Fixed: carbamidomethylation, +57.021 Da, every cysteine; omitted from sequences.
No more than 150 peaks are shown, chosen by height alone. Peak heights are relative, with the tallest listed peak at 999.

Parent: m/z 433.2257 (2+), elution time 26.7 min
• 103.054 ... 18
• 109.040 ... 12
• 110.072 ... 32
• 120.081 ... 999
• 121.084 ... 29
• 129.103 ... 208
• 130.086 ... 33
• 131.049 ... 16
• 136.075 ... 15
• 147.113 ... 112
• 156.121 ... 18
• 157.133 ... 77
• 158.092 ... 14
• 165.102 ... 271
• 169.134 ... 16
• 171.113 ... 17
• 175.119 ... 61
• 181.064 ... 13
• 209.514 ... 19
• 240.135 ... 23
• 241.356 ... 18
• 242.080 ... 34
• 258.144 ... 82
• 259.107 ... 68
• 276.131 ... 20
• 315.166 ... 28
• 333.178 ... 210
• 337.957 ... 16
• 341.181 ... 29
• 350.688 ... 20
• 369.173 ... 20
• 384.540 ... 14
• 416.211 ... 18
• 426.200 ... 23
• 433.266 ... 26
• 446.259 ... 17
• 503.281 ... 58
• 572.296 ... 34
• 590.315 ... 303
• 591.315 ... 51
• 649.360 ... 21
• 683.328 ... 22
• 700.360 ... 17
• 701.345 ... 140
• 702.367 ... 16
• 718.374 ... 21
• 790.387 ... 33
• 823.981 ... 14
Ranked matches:
* FQSGIGEK, very high, 99%
Molecular formula: C38H60N10O13
Explained intensity: 72%
Bond coverage: 6 of 7
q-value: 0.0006
Species: Homo sapiens
Measured neutral mass: 864.437 Da
Annotation: 147.113 (y1), 333.178 (y3), 446.259 (y4), 503.281 (y5), 590.315 (y6), 718.374 (y7), 276.131 (b2), 129.103 (y1-H2O), 130.086 (y1-NH3), 258.144 (y2-H2O), 315.166 (y3-H2O), 700.360 (y7-H2O), 701.345 (y7-NH3), 350.688 (y7-H2O²⁺), 259.107 (b2-NH3), 171.113 (internal GI), 120.081 (F immonium), 121.084 (F immonium M+1), 591.315 (y6 M+1)

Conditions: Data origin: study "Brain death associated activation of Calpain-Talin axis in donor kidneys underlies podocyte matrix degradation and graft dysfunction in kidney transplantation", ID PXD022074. The sample originates from Homo sapiens. Experimental condition: run type: fraction series; material: kidney cortex biopsy, pooled; fraction: gel slice 11. Proteolytic enzyme: trypsin. What were the spectra measured on? Q Exactive HF.